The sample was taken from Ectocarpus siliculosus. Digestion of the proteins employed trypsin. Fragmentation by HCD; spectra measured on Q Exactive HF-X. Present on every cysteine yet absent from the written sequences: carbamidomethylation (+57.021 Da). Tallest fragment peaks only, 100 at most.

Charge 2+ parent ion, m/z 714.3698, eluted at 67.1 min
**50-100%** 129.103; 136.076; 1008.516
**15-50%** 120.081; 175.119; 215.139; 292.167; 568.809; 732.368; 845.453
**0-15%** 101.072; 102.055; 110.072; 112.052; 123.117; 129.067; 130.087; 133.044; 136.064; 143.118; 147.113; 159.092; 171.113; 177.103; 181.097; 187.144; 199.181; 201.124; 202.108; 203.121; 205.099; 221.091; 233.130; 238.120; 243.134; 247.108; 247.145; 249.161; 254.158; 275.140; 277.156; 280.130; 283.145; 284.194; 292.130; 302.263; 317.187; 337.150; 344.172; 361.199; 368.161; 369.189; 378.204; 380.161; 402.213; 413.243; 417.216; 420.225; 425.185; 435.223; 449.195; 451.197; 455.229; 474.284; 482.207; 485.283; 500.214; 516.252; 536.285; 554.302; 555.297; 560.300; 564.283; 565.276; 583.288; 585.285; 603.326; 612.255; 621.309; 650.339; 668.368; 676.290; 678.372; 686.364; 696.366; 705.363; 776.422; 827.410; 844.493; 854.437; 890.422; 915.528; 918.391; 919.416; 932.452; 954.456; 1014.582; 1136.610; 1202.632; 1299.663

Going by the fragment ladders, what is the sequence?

The 2+ precursor at m/z 714.3698 corresponds to a neutral mass of 1426.725 Da.

Here is the y series, read from the C-terminus and starting from water plus a proton (19.018):
y1 175.119: +156.101 = R
y2 361.199: +186.080 = W
y3 474.284: +113.085 = L/I
y4 603.326: +129.042 = E
y5 732.368: +129.042 = E
y6 845.453: +113.085 = L/I
y7 1008.516: +163.063 = Y
y8 1136.610: +128.094 = K
y9 1299.663: +163.053 = Y
Going from the last y ion to the whole peptide (MH+): 128.07 = tentatively Q, or A + G, order unknown

From a start of one proton (1.007), the b ions read from the N-terminal end:
b? 129.067: +128.060 = tentatively Q, or A + G, order unknown
b? 292.130: +163.063 = Y
b? 420.225: +128.095 = K
b? 583.288: +163.063 = Y
b? 696.366: +113.078 = L/I
b? 954.456: +258.090 = maybe E + E
Subtract the last b ion from the whole peptide (MH+, less water): 455.27 = an unassigned stretch

These steps get as far as <128.060>YKYLEELWR, leaving the gaps open. Each L may be isoleucine.

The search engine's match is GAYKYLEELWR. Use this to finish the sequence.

Gap 128.060 -> GA (128.059)
The whole peptide comes to 1426.725 Da, against 1426.725 measured.

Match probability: 99%
Identified fragments: 101.07 (a2), 102.06 (Imm-E), 129.07 (b2), 136.08 (Imm-Y), 159.09 (Imm-W), 175.12 (y1), 215.14 (int LE-CO), 243.13 (int LE), 249.16 (int YL-CO), 277.16 (int YL), 283.15 (b5-H2O++), 292.13 (b3), 292.17 (int YK), 344.17 (y2-NH3), 361.20 (y2), 402.21 (b4-H2O), 420.23 (b4), 455.23 (int YKY), 474.28 (y3), 555.30 (a5), 560.30 (y8-NH3++), 565.28 (b5-H2O), 568.81 (y8++), 583.29 (b5), 603.33 (y4), 650.34 (y9++), 696.37 (b6), 705.36 (precursor-H2O++), 732.37 (y5), 845.45 (y6), 954.46 (b8), 1008.52 (y7), 1136.61 (y8), 1299.66 (y9)